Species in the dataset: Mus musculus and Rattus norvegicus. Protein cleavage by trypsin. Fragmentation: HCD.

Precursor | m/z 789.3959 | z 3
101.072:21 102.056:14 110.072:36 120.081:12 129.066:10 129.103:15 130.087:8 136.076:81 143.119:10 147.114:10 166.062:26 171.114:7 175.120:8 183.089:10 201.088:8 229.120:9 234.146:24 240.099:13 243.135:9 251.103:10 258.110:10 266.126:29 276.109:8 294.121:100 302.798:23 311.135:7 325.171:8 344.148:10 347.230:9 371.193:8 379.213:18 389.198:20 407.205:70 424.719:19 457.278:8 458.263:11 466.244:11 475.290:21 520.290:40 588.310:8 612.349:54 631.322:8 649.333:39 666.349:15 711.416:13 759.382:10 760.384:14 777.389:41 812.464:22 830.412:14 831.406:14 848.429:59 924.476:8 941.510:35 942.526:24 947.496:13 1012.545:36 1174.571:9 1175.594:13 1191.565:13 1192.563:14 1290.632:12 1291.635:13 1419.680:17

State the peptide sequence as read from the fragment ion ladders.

Precursor m/z 789.3959, charge 3+, neutral mass 2365.166 Da.

y series, read from the C-terminus, beginning at water plus a proton (19.018):
y1 147.114: +128.096 = K
y2 234.146: +87.032 = S
y3 347.230: +113.084 = L/I
y4 475.290: +128.060 = Q
y5 612.349: +137.059 = H
y6 711.416: +99.067 = V
y7 812.464: +101.048 = T
y8 941.510: +129.046 = E
y9 1012.545: +71.035 = A
y11 1290.632: +278.087 = a gap that could be D + Y, or M + M(+15.99)
y12 1419.680: +129.048 = E
Subtracting the last y ion from MH+: 946.49 = a gap, not read here

The b series is read from the N-terminus and starts from a proton (1.007):
b1 166.062: +165.055 = H with the terminal +27.99
b2 294.121: +128.059 = Q
b3 407.205: +113.084 = L/I
b4 520.290: +113.085 = L/I
b5 649.333: +129.043 = E
b6 777.389: +128.056 = Q
b7 848.429: +71.040 = A
b8 947.496: +99.067 = V
b10 1191.565: +244.069 = a gap that could be D + E, or M(+15.99) + P

From b 1191.565, y 1290.632 and the neutral mass: 115.02 = D
From b 1191.565, y 1012.545 and the neutral mass: 163.07 = Y

The peptide assignment is (fo)-HQILEQAVEDYAETVHQLSK, for which the calculated mass is 2365.155 Da. These steps cannot tell L from I.

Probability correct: 90%
Annotation: b2 = 294.121, imm Y = 136.076, b3 = 407.205, b7 = 848.429, y5 = 612.349, b6 = 777.389, b4 = 520.290, b5 = 649.333, imm H = 110.072, y9 = 1012.545, y8 = 941.510, a2 = 266.126, b1 = 166.062, y2 = 234.146, y7 = 812.464, imm Q = 101.072, y4 = 475.290, b6(2+) = 389.198, b7(2+) = 424.719, a3 = 379.213, y12 = 1419.680, y1-H2O = 129.103, b7-NH3 = 831.406, b10 iso1 = 1192.563, b7-H2O = 830.412, imm E = 102.056, y6 = 711.416, y11 iso1 = 1291.635, b10 = 1191.565, b8 = 947.496, int. EQ-H2O = 240.099, y11 = 1290.632, int. TVHQ = 466.244, y4-NH3 = 458.263, int. VED = 344.148, int. AV-CO = 143.119, b6-H2O = 759.382, y1 = 147.114, int. EQ = 258.110, y3 = 347.230, int. VE = 229.120, int. LE = 243.135, int. AE = 201.088, y1-NH3 = 130.087, y10(2+) = 588.310, y8-NH3 = 924.476, y4-H2O = 457.278, b2-H2O = 276.109, b5(2+) = 325.171, int. LEQ = 371.193, b5-H2O = 631.322, int. AV = 171.114